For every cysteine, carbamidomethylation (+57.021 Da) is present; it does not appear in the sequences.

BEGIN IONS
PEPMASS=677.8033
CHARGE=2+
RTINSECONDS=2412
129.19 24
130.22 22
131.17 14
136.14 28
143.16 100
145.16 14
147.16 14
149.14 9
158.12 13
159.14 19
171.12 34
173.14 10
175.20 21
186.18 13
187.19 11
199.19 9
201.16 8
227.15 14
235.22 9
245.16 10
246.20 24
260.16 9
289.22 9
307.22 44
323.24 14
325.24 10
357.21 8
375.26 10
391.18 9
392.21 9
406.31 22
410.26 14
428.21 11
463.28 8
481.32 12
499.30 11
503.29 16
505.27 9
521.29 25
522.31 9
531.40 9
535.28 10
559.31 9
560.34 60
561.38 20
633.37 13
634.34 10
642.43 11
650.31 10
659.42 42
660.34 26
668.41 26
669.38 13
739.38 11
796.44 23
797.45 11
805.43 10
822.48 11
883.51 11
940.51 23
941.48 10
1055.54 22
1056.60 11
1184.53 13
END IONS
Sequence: GIEDGSGAFDVCK, confident
Theoretical neutral mass: 1353.5871 Da; Explained intensity: 43%; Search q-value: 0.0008; Source protein: Uncharacterized protein (Tb10.70.1450, Q38B49); Position in protein: 123-135; Protein's organism: Trypanosoma brucei; Precursor neutral mass: 1353.592 Da; Order not shown by the fragments: G1-I2
Identified fragments:
129.19,y1-H2O
143.16,a2
147.16,y1
171.12,b2
289.22,y2-H2O
307.22,y2
406.31,y3
503.29,y4-H2O
521.29,y4
522.31,y4 iso1
559.31,b6
668.41,y5
739.38,y6
796.44,y7
797.45,y7 iso1
883.51,y8
940.51,y9
941.48,y9 iso1
1055.54,y10
1056.60,y10 iso1
1184.53,y11

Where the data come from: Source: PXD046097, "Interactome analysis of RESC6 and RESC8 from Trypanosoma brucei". The sample was obtained from Trypanosoma brucei. Biotin labelling (100 µM, 20 min), mitochondrial isolation, streptavidin bead pulldown, SDS-aided on-bead precipitation and trypsin digestion; nano-LC on a 65 cm CSH C18 column, Orbitrap Fusion Lumos, DDA with HCD and ion trap MS2. Proteolytic enzyme: trypsin. Instrument used: Orbitrap Fusion Lumos. Fragmentation used: HCD. Low-resolution MS/MS; allow 0.5 m/z on fragment masses.